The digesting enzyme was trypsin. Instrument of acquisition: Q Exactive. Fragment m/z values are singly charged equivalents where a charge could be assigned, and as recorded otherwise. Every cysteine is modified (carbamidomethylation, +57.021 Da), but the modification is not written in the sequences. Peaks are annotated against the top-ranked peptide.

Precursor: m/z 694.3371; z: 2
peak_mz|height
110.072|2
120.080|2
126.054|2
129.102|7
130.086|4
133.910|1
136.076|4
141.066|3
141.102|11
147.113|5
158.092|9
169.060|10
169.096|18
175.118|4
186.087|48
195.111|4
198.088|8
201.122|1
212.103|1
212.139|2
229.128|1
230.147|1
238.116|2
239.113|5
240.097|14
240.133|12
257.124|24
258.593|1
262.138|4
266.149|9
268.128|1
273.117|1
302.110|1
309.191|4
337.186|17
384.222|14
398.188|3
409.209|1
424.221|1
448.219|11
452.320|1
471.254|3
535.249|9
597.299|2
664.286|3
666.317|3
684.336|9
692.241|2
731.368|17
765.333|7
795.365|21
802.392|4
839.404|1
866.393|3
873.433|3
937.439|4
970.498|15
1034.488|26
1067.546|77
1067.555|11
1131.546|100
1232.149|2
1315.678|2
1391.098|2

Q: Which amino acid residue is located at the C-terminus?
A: The residue is lysine (K).

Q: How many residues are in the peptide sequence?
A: The peptide has 14 residues.

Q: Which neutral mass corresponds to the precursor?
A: 1386.660 Da, found by subtracting 1.00728 from the m/z and multiplying the difference by 2.

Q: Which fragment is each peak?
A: 129.102 (y(1)-H2O), 130.086 (y(1)-NH3), 136.076 (immonium Y), 141.102 (int AP-CO), 147.113 (y(1)), 158.092 (a(2)), 169.060 (b(2)-NH3), 169.096 (int AP), 186.087 (b(2)), 195.111 (int PP), 229.128 (a(3)), 230.147 (y(2)-CH4SO), 239.113 (b(3)-H2O), 240.097 (b(3)-NH3), 240.133 (int AAP), 257.124 (b(3)), 266.149 (int APP), 337.186 (int AAPP), 384.222 (y(4)-CH4SO), 398.188 (y(7)²⁺), 448.219 (y(4)), 471.254 (y(5)-CH4SO), 535.249 (y(5)), 597.299 (int PPAAPY), 731.368 (y(7)-CH4SO), 795.365 (y(7)), 866.393 (y(8)), 937.439 (y(9)), 970.498 (y(10)-CH4SO), 1034.488 (y(10)), 1067.546 (y(11)-CH4SO), 1131.546 (y(11))

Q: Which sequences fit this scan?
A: NAAPPAAPYSPGM[+15.9949]K
Probability: 0.95

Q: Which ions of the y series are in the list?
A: y1, y4, y5, y7, y8, y9, y10 and y11.

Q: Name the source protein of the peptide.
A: Isoleucine biosynthesis protein (DASC09_056470, A0AAV5QW21, Saccharomycopsis crataegensis), residues 32 to 45.